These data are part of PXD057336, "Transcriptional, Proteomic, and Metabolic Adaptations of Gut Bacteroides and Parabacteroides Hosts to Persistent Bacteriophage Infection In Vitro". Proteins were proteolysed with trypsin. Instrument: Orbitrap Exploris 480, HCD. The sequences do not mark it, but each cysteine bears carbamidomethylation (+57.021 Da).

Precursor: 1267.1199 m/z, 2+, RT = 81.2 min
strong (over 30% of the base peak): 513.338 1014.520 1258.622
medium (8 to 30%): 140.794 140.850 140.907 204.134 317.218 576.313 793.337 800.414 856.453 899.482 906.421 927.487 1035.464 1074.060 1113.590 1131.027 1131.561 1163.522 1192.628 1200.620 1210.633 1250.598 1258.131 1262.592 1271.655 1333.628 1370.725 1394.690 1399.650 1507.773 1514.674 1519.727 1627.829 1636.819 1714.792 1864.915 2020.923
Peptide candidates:
#1 VGDN[Deamidated]YDKIEQVASVSANNDPVIGK (confident, 98%)
Modifications: deamidation on N4
Elemental formula: C108H173N29O41
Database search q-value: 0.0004
Precursor neutral mass: 2532.225 Da
Matched peaks:
204.134 y2
317.218 y3
513.338 y5
856.453 y8
927.487 y9
1014.520 y10
1113.590 y11
1200.620 y12
1271.655 y13
1370.725 y14
1627.829 y16
1074.060 y20^2
1131.561 y21^2
793.337 b7
906.421 b8
1035.464 b9
1163.522 b10
1262.592 b11
1333.628 b12
1519.727 b14
2020.923 b19
1258.131 p-H2O^2
1258.622 p-NH3^2